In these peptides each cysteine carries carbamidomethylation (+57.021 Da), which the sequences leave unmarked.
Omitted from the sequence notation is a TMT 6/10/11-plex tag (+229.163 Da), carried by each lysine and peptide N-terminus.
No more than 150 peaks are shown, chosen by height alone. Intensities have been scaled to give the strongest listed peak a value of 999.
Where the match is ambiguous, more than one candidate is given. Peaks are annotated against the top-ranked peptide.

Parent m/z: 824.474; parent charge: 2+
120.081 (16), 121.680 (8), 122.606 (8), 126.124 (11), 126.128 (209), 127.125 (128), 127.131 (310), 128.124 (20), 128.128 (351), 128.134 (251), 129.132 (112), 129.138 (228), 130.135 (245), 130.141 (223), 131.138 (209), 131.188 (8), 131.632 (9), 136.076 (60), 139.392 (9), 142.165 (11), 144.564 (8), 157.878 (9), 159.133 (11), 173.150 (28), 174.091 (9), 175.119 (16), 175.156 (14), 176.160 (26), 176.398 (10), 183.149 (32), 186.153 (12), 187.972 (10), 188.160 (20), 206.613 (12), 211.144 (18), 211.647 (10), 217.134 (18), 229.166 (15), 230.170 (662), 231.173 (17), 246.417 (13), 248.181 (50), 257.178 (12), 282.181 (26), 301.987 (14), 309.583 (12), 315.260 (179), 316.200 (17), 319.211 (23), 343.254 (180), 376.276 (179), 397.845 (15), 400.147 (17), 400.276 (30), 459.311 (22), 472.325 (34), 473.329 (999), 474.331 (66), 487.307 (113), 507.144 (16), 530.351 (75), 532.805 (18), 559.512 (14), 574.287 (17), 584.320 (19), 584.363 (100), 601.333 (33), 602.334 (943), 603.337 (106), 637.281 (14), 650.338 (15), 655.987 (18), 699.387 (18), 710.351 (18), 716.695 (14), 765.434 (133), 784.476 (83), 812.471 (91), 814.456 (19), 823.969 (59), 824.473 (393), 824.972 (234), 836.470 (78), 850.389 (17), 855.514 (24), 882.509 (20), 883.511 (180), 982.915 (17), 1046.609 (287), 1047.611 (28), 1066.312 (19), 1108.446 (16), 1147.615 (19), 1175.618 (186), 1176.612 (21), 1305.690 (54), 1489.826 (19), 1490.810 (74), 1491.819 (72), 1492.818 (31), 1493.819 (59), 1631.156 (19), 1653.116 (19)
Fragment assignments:
376.276: y1
473.329: y2
765.434: y4
836.470: y5
1046.609: y7
1305.690: y10
343.254: b1
400.276: b2
487.307: b3
602.334: b4
699.387: b5
812.471: b6
883.511: b7
1175.618: b9
584.363: y3-18
584.320: b4-18
315.260: a1
459.311: a3
784.476: a6
855.514: a7
1147.615: a9
824.473: parent^2
183.149: int. PL-28
211.144: int. PL
282.181: int. PLA
574.287: int. PLAYE
136.076: imm. Y
230.170: whole tag
126.124: reporter
126.128: reporter
127.125: reporter
127.131: reporter
128.124: reporter
128.128: reporter
128.134: reporter
129.132: reporter
129.138: reporter
130.135: reporter
130.141: reporter
131.138: reporter
231.173: whole tag isotope
474.331: y2 isotope
603.337: b4 isotope
824.972: parent^2 isotope
1047.611: y7 isotope
1176.612: b9 isotope
Candidate peptides:
1) IGSDPLAYEPK | very high, 99%
Mods: only the fixed ones; Formula: C70[13C]8H124N14[15N]2O22; Theoretical neutral mass: 1646.9285 Da; Explained intensity: 87%; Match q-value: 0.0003; Protein: Sodium/hydrogen exchanger 1 (SLC9A1, P19634); Protein's organism: Homo sapiens

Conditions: The sample analysed here came from Homo sapiens. Recorded for this sample: material: lung tissue; clinical group: never-smoker lung adenocarcinoma without EGFR or ALK alteration; extract: tryptic peptides, high-pH reversed-phase fraction, global proteome; fraction: 12. Protease: trypsin. Acquired on Q Exactive with HCD.